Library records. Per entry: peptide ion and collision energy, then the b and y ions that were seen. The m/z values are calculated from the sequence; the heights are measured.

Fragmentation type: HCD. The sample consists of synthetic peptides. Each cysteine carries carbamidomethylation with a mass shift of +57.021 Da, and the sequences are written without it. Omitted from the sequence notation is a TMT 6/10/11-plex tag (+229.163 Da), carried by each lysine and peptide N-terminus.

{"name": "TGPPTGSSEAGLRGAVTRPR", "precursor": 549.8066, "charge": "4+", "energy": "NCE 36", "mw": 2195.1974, "moz": [175.12, 272.17, 331.22, 385.24, 388.24, 428.25, 457.26, 485.29, 486.27, 505.28, 541.83, 571.31, 577.35, 603.66, 641.87, 674.70, 683.39, 685.39, 720.89, 728.90, 740.41, 749.40, 756.45, 757.41, 807.94, 827.45, 834.45, 856.46, 933.50, 1043.52], "rel": [3, 3, 4, 12, 100, 2, 6, 8, 7, 8, 4, 2, 12, 5, 9, 2, 5, 15, 4, 13, 7, 10, 1, 38, 24, 3, 2, 22, 1, 2], "assignment": ["y1", "y2", "b1", "y11³⁺", "b2", "y12³⁺", "y13³⁺", "b3", "y14³⁺", "y15³⁺", "y10²⁺", "y17³⁺", "y11²⁺", "y18³⁺", "y12²⁺", "b19³⁺", "b5", "y13²⁺", "b13²⁺", "y14²⁺", "b6", "b14²⁺", "y7", "y15²⁺", "y16²⁺", "b7", "b16²⁺", "y17²⁺", "y19²⁺", "b9"]}

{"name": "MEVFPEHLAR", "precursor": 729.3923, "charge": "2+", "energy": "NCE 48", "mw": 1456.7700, "moz": [175.12, 246.16, 359.24, 361.21, 490.25, 496.30, 589.32, 625.34, 722.39, 736.39, 833.44, 869.46, 962.49, 968.53], "rel": [45, 13, 7, 36, 100, 21, 59, 1, 10, 37, 4, 3, 11, 3], "assignment": ["y1", "y2", "y3", "b1", "b2", "y4", "b3", "y5", "y6", "b4", "b5", "y7", "b6", "y8"]}

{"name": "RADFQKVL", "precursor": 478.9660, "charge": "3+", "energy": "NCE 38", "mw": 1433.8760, "moz": [132.10, 193.64, 229.16, 231.17, 286.67, 360.21, 386.27, 424.23, 525.31, 572.34, 588.43, 602.86, 652.40, 716.49, 719.40, 847.46, 863.56], "rel": [4, 5, 1, 7, 100, 4, 3, 10, 5, 8, 14, 9, 1, 4, 4, 6, 14], "assignment": ["y1", "b1²⁺", "b2²⁺", "y2", "b3²⁺", "b4²⁺", "b1", "b5²⁺", "y7²⁺", "b3", "y3", "b6²⁺", "b7²⁺", "y4", "b4", "b5", "y5"]}

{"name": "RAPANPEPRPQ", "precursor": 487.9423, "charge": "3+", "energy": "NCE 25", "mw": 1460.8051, "moz": [147.08, 193.64, 229.16, 244.13, 313.20, 362.19, 370.22, 418.75, 483.27, 497.28, 609.85, 625.40, 626.33, 723.38, 739.44, 837.42, 1005.51], "rel": [2, 2, 3, 12, 3, 9, 16, 3, 100, 61, 7, 2, 2, 19, 4, 2, 1], "assignment": ["y1", "b1²⁺", "b2²⁺", "y2", "b4²⁺", "y6²⁺", "b5²⁺", "b6²⁺", "b7²⁺", "y4", "b9²⁺", "b4", "y5", "y6", "b5", "y7", "y9"]}

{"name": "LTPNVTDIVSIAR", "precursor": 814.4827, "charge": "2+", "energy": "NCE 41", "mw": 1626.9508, "moz": [175.12, 246.16, 343.25, 359.24, 444.30, 446.27, 545.34, 655.40, 658.42, 754.47, 773.45, 855.51, 874.50, 970.54, 973.57, 1083.62, 1087.61, 1182.69, 1184.66, 1269.73, 1285.71], "rel": [59, 12, 100, 8, 64, 14, 12, 37, 89, 11, 11, 4, 12, 43, 7, 7, 7, 2, 43, 2, 11], "assignment": ["y1", "y2", "b1", "y3", "b2", "y4", "y5", "b4", "y6", "b5", "y7", "b6", "y8", "b7", "y9", "b8", "y10", "b9", "y11", "b10", "y12"]}

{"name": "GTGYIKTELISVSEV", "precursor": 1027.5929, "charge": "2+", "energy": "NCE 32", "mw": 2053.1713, "moz": [287.19, 334.16, 388.24, 520.26, 590.36, 608.32, 654.88, 711.42, 721.41, 767.97, 811.48, 861.02, 904.53, 969.05, 1078.67, 1308.76, 1333.78, 1421.84, 1446.86, 1534.92], "rel": [5, 4, 5, 3, 4, 4, 37, 74, 4, 100, 91, 44, 42, 42, 4, 2, 2, 5, 2, 3], "assignment": ["b1", "y3", "b2", "y5", "b7²⁺", "b4", "b8²⁺", "b9²⁺", "b5", "b10²⁺", "b11²⁺", "b12²⁺", "b13²⁺", "b14²⁺", "b6", "b8", "y10", "b9", "y11", "b10"]}